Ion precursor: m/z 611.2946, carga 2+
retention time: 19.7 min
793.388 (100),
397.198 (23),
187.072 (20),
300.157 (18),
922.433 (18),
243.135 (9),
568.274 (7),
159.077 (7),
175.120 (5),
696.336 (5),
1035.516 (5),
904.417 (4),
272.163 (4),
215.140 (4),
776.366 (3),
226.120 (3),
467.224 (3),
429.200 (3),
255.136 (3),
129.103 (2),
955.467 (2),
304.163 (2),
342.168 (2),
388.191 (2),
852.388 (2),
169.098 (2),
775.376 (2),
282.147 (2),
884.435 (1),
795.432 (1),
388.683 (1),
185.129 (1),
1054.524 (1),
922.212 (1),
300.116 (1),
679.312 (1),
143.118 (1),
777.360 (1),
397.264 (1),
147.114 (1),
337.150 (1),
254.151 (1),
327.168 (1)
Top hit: DALEPQTYER (0.99)
PTMs: none
Calculated mass: 1220.5673 Da
Precursor mass error: +6.0 ppm
Bonds covered: 8 of 9
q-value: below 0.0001
From protein: 30S ribosomal protein S1 (C3Y92_12240, A0A4P6HRL5)
Protein positions: 413-422
Neutral mass: 1220.575 Da
Explained peaks: y1 at 175.120 | y2 at 304.163 | y3 at 467.224 | y4 at 568.274 | y5 at 696.336 | y6 at 793.388 | y6^2+ at 397.198 | y7 at 922.433 | y8 at 1035.516 | b2 at 187.072 | b3 at 300.157 | b4 at 429.200 | y5-NH3 at 679.312 | y6-H2O at 775.376 | y6-NH3 at 776.366 | y6-H2O^2+ at 388.191 | y6-NH3^2+ at 388.683 | y7-H2O at 904.417 | b3-H2O at 282.147 | a2 at 159.077 | a3 at 272.163 | int. AL at 185.129 | int. LE-CO at 215.140 | int. PQ at 226.120 | int. LE at 243.135 | int. PQT at 327.168

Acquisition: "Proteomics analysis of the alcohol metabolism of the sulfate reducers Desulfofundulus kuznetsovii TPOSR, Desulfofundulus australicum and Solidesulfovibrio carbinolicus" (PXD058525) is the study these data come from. Conditions of this sample: material: cells; genotype: wild type; treatment: electron donor: methanol; dose: 20 mM; medium: sulfate basal medium with cobalt and vitamin B12; time: mid-exponential phase. For digestion, trypsin was used. Data were collected with HCD fragmentation on Orbitrap Exploris 480.